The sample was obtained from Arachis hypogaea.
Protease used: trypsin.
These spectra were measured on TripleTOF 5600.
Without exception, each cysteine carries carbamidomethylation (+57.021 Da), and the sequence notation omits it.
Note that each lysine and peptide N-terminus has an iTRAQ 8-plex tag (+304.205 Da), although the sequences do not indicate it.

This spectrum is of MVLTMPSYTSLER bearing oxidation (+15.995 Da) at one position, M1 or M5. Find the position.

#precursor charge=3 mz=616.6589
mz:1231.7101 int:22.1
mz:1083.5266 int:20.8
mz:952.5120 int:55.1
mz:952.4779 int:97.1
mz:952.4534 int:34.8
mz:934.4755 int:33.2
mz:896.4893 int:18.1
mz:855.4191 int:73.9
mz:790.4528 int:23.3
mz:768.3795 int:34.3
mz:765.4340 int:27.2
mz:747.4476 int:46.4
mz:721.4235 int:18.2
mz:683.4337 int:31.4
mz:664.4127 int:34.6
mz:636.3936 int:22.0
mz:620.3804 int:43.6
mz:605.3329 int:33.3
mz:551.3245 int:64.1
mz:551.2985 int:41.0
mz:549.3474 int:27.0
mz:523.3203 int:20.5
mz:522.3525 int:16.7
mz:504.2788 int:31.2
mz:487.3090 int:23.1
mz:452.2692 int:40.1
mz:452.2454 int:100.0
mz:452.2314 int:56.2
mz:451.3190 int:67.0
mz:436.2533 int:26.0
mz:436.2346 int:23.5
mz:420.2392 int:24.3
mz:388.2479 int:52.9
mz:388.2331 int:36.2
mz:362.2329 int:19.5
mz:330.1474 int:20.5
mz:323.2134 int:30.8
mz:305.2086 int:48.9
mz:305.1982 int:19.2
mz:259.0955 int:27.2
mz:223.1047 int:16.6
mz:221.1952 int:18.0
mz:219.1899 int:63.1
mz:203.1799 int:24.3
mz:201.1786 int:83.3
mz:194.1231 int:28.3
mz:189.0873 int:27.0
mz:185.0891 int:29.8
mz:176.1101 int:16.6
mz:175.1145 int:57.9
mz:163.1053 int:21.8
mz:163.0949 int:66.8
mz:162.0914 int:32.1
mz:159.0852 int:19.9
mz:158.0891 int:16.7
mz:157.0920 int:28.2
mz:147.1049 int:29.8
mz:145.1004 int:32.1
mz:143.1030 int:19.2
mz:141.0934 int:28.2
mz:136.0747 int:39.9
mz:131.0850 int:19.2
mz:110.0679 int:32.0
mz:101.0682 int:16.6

Agreement with b1 at 452.2454, b2 at 551.3245 and b3 at 664.4127 is found for M1 but not for M5. The modification lies on M1, hence M[+15.9949]VLTMPSYTSLER.

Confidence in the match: 99%
Ions assigned: b1 = 452.25, y8 = 952.48, y7 = 855.42, b2 = 551.32, b4-H2O = 747.45, immonium Y = 136.07, b3 = 664.41, y6 = 768.38, y5 = 605.33, y8-H2O = 934.48, y4 = 504.28, b4 = 765.43, a3 = 636.39, y9 = 1083.53, int TMP = 330.15, a2 = 523.32, b5 = 896.49